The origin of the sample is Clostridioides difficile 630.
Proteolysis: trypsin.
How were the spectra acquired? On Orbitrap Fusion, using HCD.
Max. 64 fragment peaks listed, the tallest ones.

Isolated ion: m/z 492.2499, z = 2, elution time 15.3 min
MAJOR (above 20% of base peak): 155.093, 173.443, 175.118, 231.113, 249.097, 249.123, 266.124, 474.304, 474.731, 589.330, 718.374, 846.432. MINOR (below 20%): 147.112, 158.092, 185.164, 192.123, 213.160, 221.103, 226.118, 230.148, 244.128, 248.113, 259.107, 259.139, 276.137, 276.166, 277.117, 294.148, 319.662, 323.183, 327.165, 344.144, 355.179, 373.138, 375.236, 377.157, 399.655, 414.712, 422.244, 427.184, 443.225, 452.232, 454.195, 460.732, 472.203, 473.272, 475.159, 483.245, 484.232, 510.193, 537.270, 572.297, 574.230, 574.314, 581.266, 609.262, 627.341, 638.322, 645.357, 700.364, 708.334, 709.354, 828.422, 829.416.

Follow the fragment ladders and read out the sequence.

The 2+ precursor at m/z 492.2499 corresponds to a neutral mass of 982.485 Da.

y fragments, read from the C-terminus, starting with one water and one proton (19.018):
y1 175.118: +156.100 = R
y2 276.166: +101.048 = T
y3 375.236: +99.070 = V
y4 474.304: +99.068 = V
y5 589.330: +115.026 = D
y6 718.374: +129.044 = E
y7 846.432: +128.058 = Q
From the last y ion to the intact peptide (MH+): 137.06 = H

b-ion series, N-terminus onward, starting at 1.007 (a proton):
b2 266.124: +265.117 = possibly H + Q
b4 510.193: +244.069 = possibly D + E, or M(+15.99) + P
b5 609.262: +99.069 = V
b6 708.334: +99.072 = V
Remainder from the last b ion to MH+ minus water: 257.15 = possibly E + K, or R + T

It matches HQEDVVTR, which is 982.483 Da by calculation.

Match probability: 99%
Peak assignments: 175.118: y1+, 276.166: y2+, 375.236: y3+, 474.304: y4+, 589.330: y5+, 718.374: y6+, 846.432: y7+, 266.124: b2+, 510.193: b4+, 609.262: b5+, 708.334: b6+, 158.092: y1-NH3+, 259.139: y2-NH3+, 700.364: y6-H2O+, 828.422: y7-H2O+, 414.712: y7-H2O++, 248.113: b2-H2O+, 249.097: b2-NH3+, 377.157: b3-H2O+, 581.266: a5+, 483.245: parent-H2O++, 344.144: internal EDV, 373.138: internal QED, 472.203: internal QEDV
Another precursor seems to contribute: EFATDKM(+15.99)K/2 at m/z 493.24, with 147.112: y1+, 277.117: b2+, 294.148: y2+, 422.244: y3+, 537.270: y4+, 638.322: y5+, 709.354: y6+